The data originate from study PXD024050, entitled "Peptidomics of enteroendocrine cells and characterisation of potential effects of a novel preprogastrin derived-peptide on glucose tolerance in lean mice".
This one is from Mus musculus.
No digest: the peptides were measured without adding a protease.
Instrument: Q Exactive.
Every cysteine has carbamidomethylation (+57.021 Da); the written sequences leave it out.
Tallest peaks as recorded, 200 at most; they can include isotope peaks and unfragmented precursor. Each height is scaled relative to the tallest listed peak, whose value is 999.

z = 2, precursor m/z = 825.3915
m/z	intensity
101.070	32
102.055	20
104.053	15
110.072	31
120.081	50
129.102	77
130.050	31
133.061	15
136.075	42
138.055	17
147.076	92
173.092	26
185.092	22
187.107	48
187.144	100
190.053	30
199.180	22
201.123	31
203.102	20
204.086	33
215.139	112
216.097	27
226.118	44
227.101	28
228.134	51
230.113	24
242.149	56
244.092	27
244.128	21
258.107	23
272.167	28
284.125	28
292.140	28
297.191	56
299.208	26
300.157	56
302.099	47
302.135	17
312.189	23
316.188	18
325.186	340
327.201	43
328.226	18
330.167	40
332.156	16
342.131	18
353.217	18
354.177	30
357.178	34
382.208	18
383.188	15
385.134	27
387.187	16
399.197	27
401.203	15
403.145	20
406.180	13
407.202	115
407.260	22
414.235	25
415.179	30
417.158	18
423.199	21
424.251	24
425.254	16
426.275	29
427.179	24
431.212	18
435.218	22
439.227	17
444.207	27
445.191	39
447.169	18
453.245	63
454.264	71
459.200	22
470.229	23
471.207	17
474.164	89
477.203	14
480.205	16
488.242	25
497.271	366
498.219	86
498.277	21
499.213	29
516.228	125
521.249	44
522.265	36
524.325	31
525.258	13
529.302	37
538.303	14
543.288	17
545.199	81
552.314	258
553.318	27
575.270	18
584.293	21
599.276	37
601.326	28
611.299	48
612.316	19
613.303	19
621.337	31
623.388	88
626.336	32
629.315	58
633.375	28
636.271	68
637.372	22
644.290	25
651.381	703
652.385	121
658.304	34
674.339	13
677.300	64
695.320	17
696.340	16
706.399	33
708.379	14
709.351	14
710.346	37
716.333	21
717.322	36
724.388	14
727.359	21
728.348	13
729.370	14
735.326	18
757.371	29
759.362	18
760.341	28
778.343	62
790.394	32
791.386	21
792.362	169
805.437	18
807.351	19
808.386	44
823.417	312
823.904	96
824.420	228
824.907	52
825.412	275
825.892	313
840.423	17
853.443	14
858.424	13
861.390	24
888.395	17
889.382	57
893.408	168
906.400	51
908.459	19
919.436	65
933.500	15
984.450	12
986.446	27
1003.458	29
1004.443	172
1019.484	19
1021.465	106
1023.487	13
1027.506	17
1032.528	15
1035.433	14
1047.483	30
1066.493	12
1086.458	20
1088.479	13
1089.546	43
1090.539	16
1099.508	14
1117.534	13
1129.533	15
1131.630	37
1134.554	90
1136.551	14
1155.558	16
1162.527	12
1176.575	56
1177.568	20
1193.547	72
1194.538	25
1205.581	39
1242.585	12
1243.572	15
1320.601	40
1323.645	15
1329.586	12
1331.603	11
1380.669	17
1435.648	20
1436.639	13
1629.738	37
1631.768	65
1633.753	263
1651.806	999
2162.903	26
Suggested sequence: TLDDAIQTGVDNPGHP
Est. probability: 0.99
Modifications: none | Chemical formula: C69H108N20O27 | Error: -0.5 ppm | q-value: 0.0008 | Protein match: Creatine kinase B-type (Ckb, Q04447) | Protein positions: 52-67 | Species: Mus musculus | Observed mass: 1648.768 Da | Residues the ladder does not order: T1-L2, G9-V10, P13-P16
Peak identities:
407.202 y4
521.249 y5
636.271 y6
792.362 y8
893.408 y9
1021.465 y10
1134.554 y11
1205.581 y12
1435.648 y14
215.139 b2
330.167 b3
445.191 b4
516.228 b5
629.315 b6
757.371 b7
858.424 b8
1129.533 b11
1243.572 b12
292.140 y3-H2O
717.322 y7-H2O
1003.458 y10-H2O
1004.443 y10-NH3
1117.534 y11-NH3
427.179 b4-H2O
498.219 b5-H2O
611.299 b6-H2O
187.144 a2
300.157 internal DAI
302.099 internal DDA
406.180 internal NPGH
414.235 internal AIQT
415.179 internal LDDA
101.070 immonium Q
110.072 immonium H
1436.639 y14 13C